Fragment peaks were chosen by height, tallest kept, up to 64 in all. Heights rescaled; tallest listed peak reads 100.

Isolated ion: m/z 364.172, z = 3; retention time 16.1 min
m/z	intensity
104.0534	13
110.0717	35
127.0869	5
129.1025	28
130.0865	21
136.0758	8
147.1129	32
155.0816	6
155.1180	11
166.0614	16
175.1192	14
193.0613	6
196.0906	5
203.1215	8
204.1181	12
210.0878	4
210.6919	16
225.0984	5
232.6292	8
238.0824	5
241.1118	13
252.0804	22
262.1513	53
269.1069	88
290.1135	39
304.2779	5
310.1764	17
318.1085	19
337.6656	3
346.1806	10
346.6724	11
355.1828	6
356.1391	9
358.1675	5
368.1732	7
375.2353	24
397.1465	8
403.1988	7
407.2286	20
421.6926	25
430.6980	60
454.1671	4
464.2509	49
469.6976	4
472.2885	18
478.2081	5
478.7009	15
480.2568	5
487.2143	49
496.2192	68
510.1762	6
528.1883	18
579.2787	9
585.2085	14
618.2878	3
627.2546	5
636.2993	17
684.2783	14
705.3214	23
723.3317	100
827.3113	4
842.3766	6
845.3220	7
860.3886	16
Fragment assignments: [(104.0534, "immonium M"), (110.0717, "immonium H"), (127.0869, "int(GP-CO)"), (129.1025, "y1-H2O"), (130.0865, "y1-NH3"), (136.0758, "immonium Y"), (147.1129, "y1"), (155.0816, "int(GP)"), (203.1215, "a2"), (204.1181, "y3++"), (225.0984, "int(HS)"), (232.6292, "y4++"), (241.1118, "int(MH-CO)"), (269.1069, "int(MH)"), (310.1764, "y2"), (356.1391, "int(MHS)"), (358.1675, "parent-H2O+++"), (368.1732, "b3"), (397.1465, "int(HSGD)"), (407.2286, "y3"), (421.6926, "y8-H2O++"), (430.6980, "y8++"), (464.2509, "y4"), (487.2143, "y9-H2O++"), (496.2192, "y9++"), (579.2787, "y5"), (618.2878, "y6-H2O"), (627.2546, "b6"), (636.2993, "y6"), (684.2783, "b7"), (705.3214, "y7-H2O"), (723.3317, "y7"), (842.3766, "y8-H2O"), (860.3886, "y8")]
Potential peptides:
1) VMHSGDGPYK, probability 99%
Modifications: none | Monoisotopic mass: 1089.4913 Da | Backbone bonds with an ion: 9 of 9 | Observed mass: 1089.494 Da | Order not shown by the fragments: none

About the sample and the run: Source species: Homo sapiens. Conditions of this sample: strain: U2OS; material: cells; method: Q Exactive HF; fraction: F1. Fragmentation | HCD.